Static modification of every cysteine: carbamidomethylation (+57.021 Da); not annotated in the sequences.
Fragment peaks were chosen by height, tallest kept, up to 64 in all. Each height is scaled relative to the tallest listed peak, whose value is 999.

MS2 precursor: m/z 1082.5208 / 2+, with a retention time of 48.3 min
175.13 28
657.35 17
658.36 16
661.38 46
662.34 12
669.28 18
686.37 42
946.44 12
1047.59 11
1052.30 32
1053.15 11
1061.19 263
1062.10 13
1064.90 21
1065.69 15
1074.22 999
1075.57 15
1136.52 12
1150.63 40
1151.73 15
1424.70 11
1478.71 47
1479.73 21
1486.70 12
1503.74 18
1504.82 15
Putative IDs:
1. (carb)-RGTGGVDTAAVGGVFDVSNADR 35%
Observed mass: 2163.027 Da
Peak identities:
m/z 175.13: y1
m/z 661.38: y6
m/z 1478.71: y15
m/z 686.37: b7
m/z 1503.74: b16
m/z 669.28: b7-NH3
m/z 1486.70: b16-NH3
m/z 662.34: y6 isotope
m/z 1479.73: y15 isotope
m/z 1504.82: b16 isotope

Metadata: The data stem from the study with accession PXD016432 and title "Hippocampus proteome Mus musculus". Source organism: Mus musculus. Proteins were proteolysed with trypsin. Acquisition details: instrument Orbitrap Fusion ETD, fragmentation HCD. Expect fragment mass errors of up to 0.5 m/z.